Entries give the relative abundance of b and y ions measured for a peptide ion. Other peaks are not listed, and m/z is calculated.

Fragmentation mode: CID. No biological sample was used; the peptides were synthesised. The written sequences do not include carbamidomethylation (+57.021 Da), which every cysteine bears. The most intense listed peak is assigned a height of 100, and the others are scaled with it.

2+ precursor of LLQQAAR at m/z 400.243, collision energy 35
175.119/10[y1]  223.130/2[y4(2+)]  227.175/37[b2]  246.156/12[y2]  287.159/52[y5(2+)]  317.193/14[y3]
343.701/15[y6(2+)]  355.234/15[b3]  445.252/36[y4]  483.293/4[b4]  554.330/4[b5]  573.310/100[y5]
625.367/5[b6]  686.394/5[y6]

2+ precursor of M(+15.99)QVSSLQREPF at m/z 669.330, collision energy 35
263.139/65[y2]  276.101/20[b2]  375.170/39[b3]  392.182/4[y3]  395.216/1[y6(2+)]  462.202/8[b4]
473.742/3[b8(2+)]  538.264/27[b9(2+)]  548.283/41[y4]  549.234/10[b5]  586.790/21[b10(2+)]  595.812/6[y10(2+)]
662.318/1[b6]  676.341/19[y5]  789.425/14[y6]  790.376/16[b7]  876.457/22[y7]  946.477/21[b8]
963.489/69[y8]  1062.558/25[y9]  1075.520/100[b9]  1172.573/1[b10]  1190.616/1[y10]

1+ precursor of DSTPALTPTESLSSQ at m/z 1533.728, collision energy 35
434.225/1[y4]  472.204/1[b5]  521.257/1[y5]  585.288/1[b6]  650.299/5[y6]  686.336/3[b7]
751.347/2[y7]  783.388/1[b8]  848.400/100[y8]  884.436/2[b9]  949.447/38[y9]  1013.479/7[b10]
1062.531/9[y10]  1100.511/5[b11]  1133.568/1[y11]  1213.595/29[b12]  1230.621/41[y12]  1300.627/5[b13]
1331.669/5[y13]  1387.659/9[b14]  1418.701/1[y14]

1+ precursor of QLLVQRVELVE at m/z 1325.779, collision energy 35
489.255/1[y4]  582.361/1[b5]  588.324/1[y5]  738.462/10[b6]  744.425/5[y6]  837.531/7[b7]
872.484/3[y7]  966.573/54[b8]  971.552/4[y8]  1079.657/27[b9]  1084.636/7[y9]  1178.726/100[b10]
1197.720/6[y10]

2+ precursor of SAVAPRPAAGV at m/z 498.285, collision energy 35
159.076/5[b2]  175.108/2[y2]  246.145/1[y3]  258.145/37[b3]  329.182/43[b4]  334.198/11[y7(2+)]
340.198/1[b7(2+)]  369.716/5[y8(2+)]  411.235/1[b9(2+)]  414.235/8[y5]  419.251/50[y9(2+)]  426.235/3[b5]
439.746/5[b10(2+)]  454.769/2[y10(2+)]  570.336/3[y6]  582.336/6[b6]  667.389/100[y7]  679.389/1[b7]
738.426/46[y8]  750.426/4[b8]  821.463/8[b9]  837.494/9[y9]  878.484/3[b10]

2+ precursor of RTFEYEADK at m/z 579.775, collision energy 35
258.156/3[b2]  262.140/19[y2]  333.177/38[y3]  405.224/4[b3]  413.690/3[b6(2+)]  451.201/1[y7(2+)]
462.219/6[y4]  501.724/4[y8(2+)]  534.267/56[b4]  625.283/34[y5]  697.330/26[b5]  754.325/5[y6]
826.373/100[b6]  897.410/60[b7]  901.394/3[y7]  1002.441/11[y8]  1012.437/98[b8]

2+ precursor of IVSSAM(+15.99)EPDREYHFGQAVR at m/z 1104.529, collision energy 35
345.224/2[y3]  458.261/5[b5]  473.283/2[y4]  530.305/9[y5]  551.763/2[b10(2+)]  605.296/2[b6]
616.285/3[b11(2+)]  631.823/100[y10(2+)]  677.373/12[y6]  689.337/2[y11(2+)]  734.339/12[b7]  737.863/86[y12(2+)]
766.346/1[b13(2+)]  814.432/15[y7]  831.392/3[b8]  839.880/3[b14(2+)]  868.391/3[b15(2+)]  932.420/14[b16(2+)]
946.419/26[b9]  967.939/9[b17(2+)]  977.495/42[y8]  998.453/4[y17(2+)]  1017.473/13[b18(2+)]  1047.987/1[y18(2+)]
1106.538/7[y9]  1231.562/13[b11]  1262.639/75[y10]  1377.666/1[y11]  1394.626/3[b12]  1474.719/8[y12]
1531.685/7[b13]  1603.761/1[y13]  1678.753/3[b14]  1735.774/2[b15]  1863.833/1[b16]  1908.866/1[y16]
1934.870/1[b17]

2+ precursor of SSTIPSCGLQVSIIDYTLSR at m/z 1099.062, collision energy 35
375.235/1[y3]  389.203/1[b4]  476.283/3[y4]  486.256/1[b5]  573.288/1[b6]  639.346/6[y5]
704.396/1[y12(2+)]  733.319/1[b7]  754.373/8[y6]  790.340/1[b8]  812.922/1[y14(2+)]  856.438/1[y15(2+)]
867.457/10[y7]  903.424/2[b9]  904.964/100[y16(2+)]  961.506/4[y17(2+)]  980.541/5[y8]  1012.030/1[y18(2+)]
1031.483/3[b10]  1055.546/3[y19(2+)]  1067.573/24[y9]  1130.551/3[b11]  1166.642/8[y10]  1217.583/2[b12]
1294.700/8[y11]  1330.667/2[b13]  1407.784/2[y12]  1443.751/2[b14]  1464.806/4[y13]  1558.778/2[b15]
1624.836/2[y14]  1711.868/1[y15]  1721.841/1[b16]  1808.921/23[y16]  1822.889/1[b17]  1922.005/1[y17]
1935.973/1[b18]

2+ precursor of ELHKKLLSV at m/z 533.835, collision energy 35
205.118/19[y2]  243.134/3[b2]  280.194/1[y5(2+)]  318.202/5[y3]  344.242/2[y6(2+)]  375.237/3[b6(2+)]
380.193/17[b3]  412.771/100[y7(2+)]  431.286/12[y4]  431.779/12[b7(2+)]  469.313/40[y8(2+)]  475.295/89[b8(2+)]
508.288/7[b4]  559.381/17[y5]  636.383/3[b5]  687.476/25[y6]  749.467/3[b6]  824.535/9[y7]
862.551/14[b7]  937.619/1[y8]  949.583/2[b8]

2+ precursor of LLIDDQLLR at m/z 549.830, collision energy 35
175.119/4[y1]  227.175/32[b2]  265.176/1[y4(2+)]  288.203/8[y2]  322.690/1[y5(2+)]  340.259/6[b3]
401.287/4[y3]  436.745/22[y7(2+)]  455.286/5[b4]  493.287/6[y8(2+)]  529.346/6[y4]  570.313/3[b5]
644.373/11[y5]  698.372/3[b6]  759.400/48[y6]  811.456/5[b7]  872.484/100[y7]  924.540/6[b8]
985.568/3[y8]

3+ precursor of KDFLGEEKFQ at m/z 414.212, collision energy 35
147.076/15[y1]  196.102/1[b3(2+)]  211.624/2[y3(2+)]  244.129/8[b2]  252.644/14[b4(2+)]  276.145/11[y4(2+)]
281.155/27[b5(2+)]  294.145/9[y2]  340.666/22[y5(2+)]  345.676/54[b6(2+)]  369.177/55[y6(2+)]  391.198/38[b3]
422.240/26[y3]  425.719/3[y7(2+)]  474.245/9[b8(2+)]  504.282/100[b4]  547.779/87[b9(2+)]  551.282/98[y4]
561.303/48[b5]  680.325/19[y5]  690.346/15[b6]  737.346/10[y6]  819.388/2[b7]  850.430/1[y7]
947.483/1[b8]  997.499/1[y8]

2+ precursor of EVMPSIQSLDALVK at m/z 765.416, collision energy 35
229.118/2[b2]  246.181/1[y2]  359.265/1[y3]  360.159/5[b3]  373.226/1[y7(2+)]  430.302/3[y4]
437.256/1[y8(2+)]  457.212/1[b4]  493.798/1[y9(2+)]  537.314/1[y10(2+)]  544.244/1[b5]  545.329/4[y5]
585.840/100[y11(2+)]  651.360/58[y12(2+)]  657.328/3[b6]  658.413/4[y6]  700.895/1[y13(2+)]  745.445/12[y7]
785.386/1[b7]  872.418/1[b8]  873.504/24[y8]  985.502/1[b9]  986.588/6[y9]  1073.620/4[y10]
1100.529/1[b10]  1170.673/51[y11]  1171.566/28[b11]  1284.650/1[b12]  1301.713/4[y12]  1383.719/2[b13]
1400.782/1[y13]

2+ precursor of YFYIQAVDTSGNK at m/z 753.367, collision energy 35
261.156/1[y2]  311.139/37[b2]  311.146/37[y6(2+)]  318.177/8[y3]  405.209/15[y4]  460.228/2[y9(2+)]
474.202/66[b3]  506.257/22[y5]  516.770/1[y10(2+)]  587.286/34[b4]  598.301/18[y11(2+)]  621.284/83[y6]
671.836/3[y12(2+)]  715.345/40[b5]  720.352/61[y7]  786.382/33[b6]  791.389/100[y8]  885.451/55[b7]
919.448/100[y9]  1000.477/14[b8]  1032.532/62[y10]  1101.525/10[b9]  1188.557/6[b10]  1195.595/65[y11]
1245.579/3[b11]  1342.664/2[y12]  1359.622/5[b12]